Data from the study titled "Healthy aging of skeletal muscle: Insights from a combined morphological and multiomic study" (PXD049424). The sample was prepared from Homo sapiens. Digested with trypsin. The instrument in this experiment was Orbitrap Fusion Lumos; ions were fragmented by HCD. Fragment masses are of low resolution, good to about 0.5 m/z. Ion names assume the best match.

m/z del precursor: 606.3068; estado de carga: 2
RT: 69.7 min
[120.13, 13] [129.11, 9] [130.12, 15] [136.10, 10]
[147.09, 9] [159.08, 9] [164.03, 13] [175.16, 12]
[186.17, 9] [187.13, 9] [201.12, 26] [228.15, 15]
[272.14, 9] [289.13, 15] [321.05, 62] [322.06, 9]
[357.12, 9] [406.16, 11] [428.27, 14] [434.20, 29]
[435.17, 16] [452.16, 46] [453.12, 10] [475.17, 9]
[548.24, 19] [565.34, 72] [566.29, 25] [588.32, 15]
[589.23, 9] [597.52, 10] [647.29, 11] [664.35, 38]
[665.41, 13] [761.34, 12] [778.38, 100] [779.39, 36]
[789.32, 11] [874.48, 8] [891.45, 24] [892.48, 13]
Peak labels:
y1 175.16
y2 289.13
y3 452.16
y4 565.34
y5 664.35
y6 778.38
y7 891.45
b2 321.05
b3 434.20
b4 548.24
b5 647.29
y2-NH3 272.14
y6-NH3 761.34
y7-NH3 874.48
a1 164.03
a3 406.16
prec-H2O^2 597.52
immonium Y 136.10
y3 M+1 453.12
y4 M+1 566.29
y5 M+1 665.41
y6 M+1 779.39
y7 M+1 892.48
Assignment: [+27.9949]-YEINVLYNR
Confidence: 85%
Other possibilities: n/a
Formula: C55H82N14O17 | Theoretical neutral mass: 1210.5982 Da | Intensity explained: 74% | Bond coverage: 7 of 8 | Source protein: Troponin T, slow skeletal muscle (TNNT1, P13805) | Residues: 249-257 | Protein's organism: Homo sapiens